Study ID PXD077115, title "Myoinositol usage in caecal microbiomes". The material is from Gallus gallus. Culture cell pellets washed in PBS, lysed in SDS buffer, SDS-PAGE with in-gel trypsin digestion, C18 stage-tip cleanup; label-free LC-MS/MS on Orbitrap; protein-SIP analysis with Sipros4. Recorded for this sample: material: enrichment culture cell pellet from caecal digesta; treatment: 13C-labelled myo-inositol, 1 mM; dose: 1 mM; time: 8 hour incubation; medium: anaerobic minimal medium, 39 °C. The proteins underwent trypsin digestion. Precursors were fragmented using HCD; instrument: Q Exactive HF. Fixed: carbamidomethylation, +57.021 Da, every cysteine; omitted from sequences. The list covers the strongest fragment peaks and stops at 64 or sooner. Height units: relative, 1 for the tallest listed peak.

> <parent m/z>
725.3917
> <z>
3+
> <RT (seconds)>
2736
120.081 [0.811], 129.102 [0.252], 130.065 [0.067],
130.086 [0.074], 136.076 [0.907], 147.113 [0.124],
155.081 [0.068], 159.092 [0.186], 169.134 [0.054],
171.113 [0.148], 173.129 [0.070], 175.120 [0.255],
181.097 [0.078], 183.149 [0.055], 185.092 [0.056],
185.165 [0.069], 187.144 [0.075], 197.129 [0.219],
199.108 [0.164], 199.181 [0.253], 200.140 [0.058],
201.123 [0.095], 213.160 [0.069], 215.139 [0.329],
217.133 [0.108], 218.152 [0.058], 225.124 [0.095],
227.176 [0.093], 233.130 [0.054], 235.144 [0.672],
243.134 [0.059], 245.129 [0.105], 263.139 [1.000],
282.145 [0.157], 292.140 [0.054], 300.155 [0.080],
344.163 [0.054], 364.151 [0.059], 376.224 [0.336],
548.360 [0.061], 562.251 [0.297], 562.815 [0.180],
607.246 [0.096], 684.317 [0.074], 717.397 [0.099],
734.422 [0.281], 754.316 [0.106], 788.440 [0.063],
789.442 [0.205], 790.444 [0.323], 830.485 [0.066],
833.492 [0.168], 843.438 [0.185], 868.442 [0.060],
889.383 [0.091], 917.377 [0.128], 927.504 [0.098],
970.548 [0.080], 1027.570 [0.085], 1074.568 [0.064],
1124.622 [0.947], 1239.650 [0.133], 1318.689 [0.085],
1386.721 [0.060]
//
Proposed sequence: YVIIPTTFDPGHVGEFLLR
Match confidence: very high, 99%
Close rivals: -
Modified residues: none
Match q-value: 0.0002
Taxon: Gallus gallus
Measured neutral mass: 2173.153 Da
Order taken from the database: Y1-V2, P5-T7, G14-E15, F16-L18
Peak identities: 175.120 = y1+, 548.360 = y4+, 734.422 = y6+, 833.492 = y7+, 970.548 = y8+, 1027.570 = y9+, 1124.622 = y10+, 562.815 = y10++, 1239.650 = y11+, 1386.721 = y12+, 843.438 = y15++, 263.139 = b2+, 376.224 = b3+, 717.397 = y6-NH3+, 245.129 = b2-H2O+, 235.144 = a2+, 155.081 = PG internal, 171.113 = PT-CO internal, 181.097 = PT-H2O internal, 185.165 = VI-CO internal, 199.108 = PT internal, 199.181 = II-CO internal, 213.160 = VI internal, 227.176 = II internal, 282.145 = PTT-H2O internal, 292.140 = PGH internal, 300.155 = PTT internal, 364.151 = TFD internal, 562.251 = PTTFD internal, 120.081 = immonium F, 136.076 = immonium Y